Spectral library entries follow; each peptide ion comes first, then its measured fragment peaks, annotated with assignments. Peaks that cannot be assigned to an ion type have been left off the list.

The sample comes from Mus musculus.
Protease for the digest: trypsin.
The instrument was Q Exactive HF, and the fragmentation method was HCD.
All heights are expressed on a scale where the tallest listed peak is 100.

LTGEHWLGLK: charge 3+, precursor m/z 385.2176
102.055 8 immonium E
110.072 31 immonium H
129.102 87 y1-H2O
130.086 91 y1-NH3
147.113 100 y1
159.092 10 immonium W
187.144 13 a2
197.128 28 b2-H2O
215.139 6 b2
260.197 14 y2
317.219 20 y3
377.224 25 y6^2+
425.176 7 TGEH internal
430.302 15 y4
470.254 20 y8^2+
511.773 6 y9-H2O^2+
520.779 20 y9^2+
616.380 18 y5
724.336 4 b6
753.444 11 y6
Assignment confidence: 0.99